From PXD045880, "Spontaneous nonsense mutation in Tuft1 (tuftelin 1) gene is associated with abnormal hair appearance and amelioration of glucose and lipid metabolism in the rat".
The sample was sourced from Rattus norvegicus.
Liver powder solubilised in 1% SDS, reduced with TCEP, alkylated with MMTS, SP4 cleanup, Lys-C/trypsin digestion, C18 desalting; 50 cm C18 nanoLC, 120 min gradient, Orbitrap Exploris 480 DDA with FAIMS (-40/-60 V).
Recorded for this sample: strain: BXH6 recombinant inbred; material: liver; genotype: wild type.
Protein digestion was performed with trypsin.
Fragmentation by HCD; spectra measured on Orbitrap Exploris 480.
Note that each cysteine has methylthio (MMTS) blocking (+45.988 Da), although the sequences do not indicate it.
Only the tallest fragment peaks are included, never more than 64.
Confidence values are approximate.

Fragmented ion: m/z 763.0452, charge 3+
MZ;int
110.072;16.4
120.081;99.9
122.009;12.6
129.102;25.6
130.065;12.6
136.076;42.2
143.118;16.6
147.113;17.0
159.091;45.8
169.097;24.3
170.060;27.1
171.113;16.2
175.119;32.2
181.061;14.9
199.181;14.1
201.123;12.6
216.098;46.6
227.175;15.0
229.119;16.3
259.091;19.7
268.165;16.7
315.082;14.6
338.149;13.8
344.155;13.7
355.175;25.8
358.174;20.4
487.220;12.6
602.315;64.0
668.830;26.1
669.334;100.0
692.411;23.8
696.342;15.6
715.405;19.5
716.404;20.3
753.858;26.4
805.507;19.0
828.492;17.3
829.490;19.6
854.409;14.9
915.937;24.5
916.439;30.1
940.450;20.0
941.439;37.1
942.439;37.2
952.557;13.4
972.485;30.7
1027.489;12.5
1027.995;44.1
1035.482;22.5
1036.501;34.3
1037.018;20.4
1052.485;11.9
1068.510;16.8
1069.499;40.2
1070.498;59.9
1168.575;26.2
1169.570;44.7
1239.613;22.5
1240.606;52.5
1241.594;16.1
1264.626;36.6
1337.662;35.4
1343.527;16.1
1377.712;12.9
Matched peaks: y1 at 175.119 | y5 at 692.411 | y6 at 805.507 | y7 at 952.557 | y9 at 1264.626 | y10 at 1377.712 | y14²⁺ at 915.937 | y15²⁺ at 972.485 | y16²⁺ at 1036.501 | b2 at 216.098 | b3 at 344.155 | y16-H2O²⁺ at 1027.489 | y16-NH3²⁺ at 1027.995 | imm. H at 110.072 | imm. F at 120.081 | imm. Y at 136.076 | y14²⁺ 13C at 916.439
Best hit: SQQLSNDHICYFLYQILR
Posterior probability: 99%
Modifications: only the fixed ones | Theoretical neutral mass: 2286.0925 Da | Precursor mass error: +9.3 ppm | Matched intensity: 31% | Backbone bonds with an ion: 9 of 17